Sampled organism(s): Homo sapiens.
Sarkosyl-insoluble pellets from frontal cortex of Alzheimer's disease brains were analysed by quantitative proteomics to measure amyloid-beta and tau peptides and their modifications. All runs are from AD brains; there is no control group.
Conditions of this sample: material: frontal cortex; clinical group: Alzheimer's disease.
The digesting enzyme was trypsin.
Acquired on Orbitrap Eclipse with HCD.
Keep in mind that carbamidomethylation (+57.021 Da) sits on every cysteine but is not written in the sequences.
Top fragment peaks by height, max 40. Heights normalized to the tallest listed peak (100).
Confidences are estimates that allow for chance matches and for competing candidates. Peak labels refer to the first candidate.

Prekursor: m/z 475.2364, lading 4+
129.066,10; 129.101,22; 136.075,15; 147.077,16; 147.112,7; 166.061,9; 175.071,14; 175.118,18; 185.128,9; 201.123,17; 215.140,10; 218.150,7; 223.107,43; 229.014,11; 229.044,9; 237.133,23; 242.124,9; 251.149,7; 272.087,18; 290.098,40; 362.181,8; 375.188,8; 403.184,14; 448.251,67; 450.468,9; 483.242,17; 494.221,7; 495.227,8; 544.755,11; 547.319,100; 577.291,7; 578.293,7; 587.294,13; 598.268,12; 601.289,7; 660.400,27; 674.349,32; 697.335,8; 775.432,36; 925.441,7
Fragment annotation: 175.118 (y1), 237.133 (b2), 242.124 (y4++), 450.468 (y16++++), 483.242 (y4), 544.755 (b10++), 598.268 (y5), 697.335 (y6), 925.441 (y8)
Shortlist:
1. VHLENVGSHDIVDGNHR	0.90
Modifications: none; Monoisotopic mass: 1896.9191 Da; Intensity explained: 16%; Source protein: Spectrin beta chain, non-erythrocytic 4 (SPTBN4, Q9H254); Location: 135-151
Likely interfering peptide: SSDIVSSVR (2+, m/z 475.25): 175.071 (b2), 290.098 (b3), 448.251 (y4), 547.319 (y5), 660.400 (y6), 775.432 (y7)